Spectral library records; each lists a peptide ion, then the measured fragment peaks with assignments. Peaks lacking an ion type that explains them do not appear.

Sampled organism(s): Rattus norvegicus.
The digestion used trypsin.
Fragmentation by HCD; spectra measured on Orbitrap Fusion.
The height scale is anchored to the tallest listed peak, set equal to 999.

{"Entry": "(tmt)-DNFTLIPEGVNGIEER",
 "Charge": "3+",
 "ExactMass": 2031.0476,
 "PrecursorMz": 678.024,
 "masses": [1099.540,1082.518,1081.529,1002.488,984.479,933.527,905.532,873.444,820.443,816.424,802.432,792.448,717.354,707.359,700.328,689.348,606.311,603.311,578.316,550.274,546.289,459.242,433.206,431.247,383.194,345.198,304.162,285.157,284.125,230.171,227.103,199.108,175.119,158.093,120.081],
 "heights": [886,91,61,227,51,98,52,467,714,59,181,265,229,999,81,598,411,140,212,49,39,387,60,51,68,140,241,48,271,224,200,293,231,47,295],
 "assignment": ["y10","y10-17","y10-18","y9","y9-18","b6","a6","y8","b5","y7","b5-18","a5","y6","b4","y6-17","b4-18","b3","y5","a3","y10^2+","y4","b2","y3","a2","int(PEGV)","b1","y2","int(NGI)","int(PEG)","intact tag","int(PE)","int(PE-28)","y1","y1-17","immonium F"]}
Estimated confidence: 99%

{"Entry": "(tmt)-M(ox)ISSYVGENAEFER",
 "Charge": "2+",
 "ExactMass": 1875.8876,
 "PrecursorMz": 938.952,
 "masses": [1500.692,1387.607,1300.577,1213.544,1162.590,1050.483,1048.550,951.414,919.508,906.951,894.393,862.486,827.416,765.352,763.418,748.324,651.310,600.355,580.273,513.323,451.230,434.203,426.292,377.206,372.152,315.130,304.162,301.114,287.135,230.170,175.119,158.092,136.076,120.081],
 "heights": [116,181,149,156,76,114,103,157,113,267,57,199,80,195,376,129,103,296,77,197,306,144,202,145,100,87,65,95,100,999,518,146,153,163],
 "assignment": ["y13","y12","y11","y10","b9-64","y9","b8-64","y8","b7-64","p-64^2+","y7","b6-64","b5","y6","b5-64","y6-17","y5","b4-64","y4","b3-64","y3","y3-17","b2-64","b1","int(GENA)","int(ENA)","y2","int(GEN)","y2-17","intact tag","y1","y1-17","immonium Y","immonium F"]}
Estimated confidence: 99%

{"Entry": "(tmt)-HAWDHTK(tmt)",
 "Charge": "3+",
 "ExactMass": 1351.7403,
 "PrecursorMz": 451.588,
 "masses": [739.372,729.409,711.399,624.346,614.383,596.375,596.350,510.210,484.761,477.324,459.313,445.584,438.720,438.267,410.272,376.276,370.191,367.230,356.204,339.234,312.677,307.695,298.690,253.093,239.114,230.170,225.098,184.118,159.092],
 "heights": [627,71,40,156,193,49,64,46,37,977,112,70,67,643,121,674,125,750,64,205,55,76,229,151,76,999,107,67,415],
 "assignment": ["b4","y4","y4-18","b3","y3","y3-18","a3","int(AWDH)","y6-18^2+","y2","y2-18","p-18^3+","b5^2+","b2","a2","y1","b4^2+","b1","y4-18^2+","a1","b3^2+","y3^2+","y3-18^2+","int(DH)","int(HT)","intact tag","int(DH-28)","b1^2+","immonium W"]}
Estimated confidence: 99%

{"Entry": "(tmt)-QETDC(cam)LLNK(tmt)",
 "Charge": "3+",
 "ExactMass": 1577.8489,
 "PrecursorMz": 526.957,
 "masses": [976.462,948.467,863.378,835.383,716.488,703.347,685.337,603.404,588.320,586.377,570.310,560.325,490.319,487.272,473.294,459.277,376.277,358.229,330.234,276.065,230.170,217.082,199.071,133.043],
 "heights": [122,116,561,337,50,813,41,458,186,50,58,19,999,298,174,48,402,220,49,26,456,19,17,85],
 "assignment": ["b6","a6","b5","a5","y4","b4","b4-18","y3","b3","y3-17","b3-18","a3","y2","b2","y2-17","a2","y1","b1","a1","int(DC(cam))","intact tag","int(TD)","int(TD-18)","immonium C(cam)"]}
Estimated confidence: 99%